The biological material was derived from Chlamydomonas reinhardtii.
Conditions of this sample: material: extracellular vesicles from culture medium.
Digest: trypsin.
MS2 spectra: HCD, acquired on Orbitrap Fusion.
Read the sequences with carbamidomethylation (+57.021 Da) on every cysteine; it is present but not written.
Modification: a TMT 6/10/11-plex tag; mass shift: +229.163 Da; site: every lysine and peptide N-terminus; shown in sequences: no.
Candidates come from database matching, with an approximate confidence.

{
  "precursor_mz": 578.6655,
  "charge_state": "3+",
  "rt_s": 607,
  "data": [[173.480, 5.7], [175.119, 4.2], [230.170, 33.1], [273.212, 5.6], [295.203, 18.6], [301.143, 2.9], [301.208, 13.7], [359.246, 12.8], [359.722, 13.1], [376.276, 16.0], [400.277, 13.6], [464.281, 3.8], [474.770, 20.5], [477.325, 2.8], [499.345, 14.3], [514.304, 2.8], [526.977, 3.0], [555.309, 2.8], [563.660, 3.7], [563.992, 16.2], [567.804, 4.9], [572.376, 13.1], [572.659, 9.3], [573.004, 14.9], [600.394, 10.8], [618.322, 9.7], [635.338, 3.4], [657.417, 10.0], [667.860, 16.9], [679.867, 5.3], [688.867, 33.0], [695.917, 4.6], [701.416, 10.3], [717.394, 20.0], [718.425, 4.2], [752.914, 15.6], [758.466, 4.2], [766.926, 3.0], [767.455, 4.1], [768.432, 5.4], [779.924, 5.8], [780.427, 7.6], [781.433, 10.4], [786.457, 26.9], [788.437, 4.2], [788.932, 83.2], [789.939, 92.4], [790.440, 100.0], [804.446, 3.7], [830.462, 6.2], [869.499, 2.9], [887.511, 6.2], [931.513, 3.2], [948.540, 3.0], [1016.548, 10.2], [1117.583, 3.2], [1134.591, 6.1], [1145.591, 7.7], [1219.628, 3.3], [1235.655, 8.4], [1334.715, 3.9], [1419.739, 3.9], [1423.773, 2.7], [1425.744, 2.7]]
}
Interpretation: AVVTGETEEGRK [0.99]
Error: +1.2 ppm | Intensity explained: 44% | Backbone bonds with an ion: 10 of 11 | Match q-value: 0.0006 | From protein: Uncharacterized protein (CHLRE_06g291850v5, A0A2K3DQB9) | Observed mass: 1732.975 Da
Labelled peaks:
230.170 intact tag
273.212 a(1)
295.203 y(3)(2+)
301.208 b(1)
359.246 y(1)-NH3
359.722 y(4)(2+)
376.276 y(1)
400.277 b(2)
474.770 y(6)(2+)
499.345 b(3)
567.804 y(8)(2+)
572.376 y(3)-NH3
572.659 p-H2O(3+)
600.394 b(4)
618.322 y(9)(2+)
657.417 b(5)
667.860 y(10)(2+)
679.867 b(11)(2+)
701.416 y(4)-NH3
717.394 y(11)(2+)
758.466 a(6)
786.457 b(6)
830.462 y(5)-NH3
869.499 b(7)-H2O
887.511 b(7)
931.513 y(6)-NH3
948.540 y(6)
1016.548 b(8)
1134.591 y(8)
1145.591 b(9)
1235.655 y(9)
1334.715 y(10)